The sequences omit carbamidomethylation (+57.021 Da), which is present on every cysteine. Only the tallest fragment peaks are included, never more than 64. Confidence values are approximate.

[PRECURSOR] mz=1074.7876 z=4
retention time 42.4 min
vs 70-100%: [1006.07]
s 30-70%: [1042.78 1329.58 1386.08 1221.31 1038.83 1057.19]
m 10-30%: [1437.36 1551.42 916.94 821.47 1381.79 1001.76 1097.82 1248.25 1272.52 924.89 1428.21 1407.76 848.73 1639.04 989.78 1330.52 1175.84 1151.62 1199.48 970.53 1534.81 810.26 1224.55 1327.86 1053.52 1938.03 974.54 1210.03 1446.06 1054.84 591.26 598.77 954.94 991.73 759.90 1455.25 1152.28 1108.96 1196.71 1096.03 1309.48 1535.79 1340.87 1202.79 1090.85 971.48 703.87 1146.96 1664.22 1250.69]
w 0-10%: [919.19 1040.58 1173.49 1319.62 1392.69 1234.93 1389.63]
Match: EFPIANGDRQSPVDIDTGTAQHDPSLQPLLICYDKVASK
Assignment confidence: 90%
PTMs: only the fixed ones | Chemical formula: C187H295N51O63S | Matched intensity: 34% | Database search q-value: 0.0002 | Protein's organism: Rattus norvegicus | Measured neutral mass: 4295.121 Da
Explained peaks: {"y_12²⁺": 703.87, "y_7": 810.26, "y_8": 970.53, "y_8 iso1": 971.48, "y_18²⁺ or b_20²⁺": 1042.78, "y_29³⁺": 1057.19, "b_22²⁺": 1175.84, "y_10": 1196.71, "y_22²⁺": 1221.31, "y_11": 1309.48, "y_24²⁺": 1329.58, "y_37³⁺": 1340.87, "b_26²⁺": 1381.79, "y_25²⁺": 1386.08, "b_27²⁺": 1446.06, "y_13": 1534.81, "y_13 iso1": 1535.79, "b_31²⁺": 1664.22, "b_35-H2O²⁺": 1938.03}

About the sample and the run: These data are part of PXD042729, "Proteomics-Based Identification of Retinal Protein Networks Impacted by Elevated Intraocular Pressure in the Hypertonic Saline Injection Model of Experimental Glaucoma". The sample under study is from Rattus norvegicus. Experimental condition: strain: Brown Norway; material: retina. Proteins were proteolysed with trypsin. The peptides were measured on LTQ Orbitrap Velos. Fragments were measured at unit resolution, so match them within 0.5 m/z.